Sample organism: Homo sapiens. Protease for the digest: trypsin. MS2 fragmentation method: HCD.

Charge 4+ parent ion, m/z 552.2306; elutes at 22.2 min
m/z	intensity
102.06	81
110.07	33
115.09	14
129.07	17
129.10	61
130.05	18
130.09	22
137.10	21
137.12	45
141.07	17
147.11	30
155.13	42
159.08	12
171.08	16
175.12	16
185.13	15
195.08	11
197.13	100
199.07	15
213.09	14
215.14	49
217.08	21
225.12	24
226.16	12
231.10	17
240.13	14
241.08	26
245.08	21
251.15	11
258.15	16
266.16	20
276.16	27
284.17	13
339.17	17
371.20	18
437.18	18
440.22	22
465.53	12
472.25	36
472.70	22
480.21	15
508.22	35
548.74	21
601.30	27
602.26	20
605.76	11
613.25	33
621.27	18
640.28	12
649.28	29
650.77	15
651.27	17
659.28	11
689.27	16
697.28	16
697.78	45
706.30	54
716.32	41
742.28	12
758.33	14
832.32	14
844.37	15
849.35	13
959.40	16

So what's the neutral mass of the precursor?
First m/z − 1.00728, then × 4: 2204.893 Da.

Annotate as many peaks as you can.
a1	102.06
H immonium	110.07
y1-H2O	129.10
y1-NH3	130.09
y1	147.11
a2	231.10
b2-H2O	241.08
y2-H2O	258.15
y2	276.16
y7++	437.18
y8++	472.70
y9++	508.22
y11++	602.26
b5-H2O	613.25
y5	621.27
y12-NH3++	650.77
y12-NH3++ iso1	651.27
y12++	659.28
b6-H2O	742.28
y6	758.33

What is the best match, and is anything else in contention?
1. EEKEDEENTSAADHSEEEK	confident

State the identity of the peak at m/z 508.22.
m/z: 508.22 | Ion: y9++ | Description: the last 9 residues (AADHSEEEK), charge 2+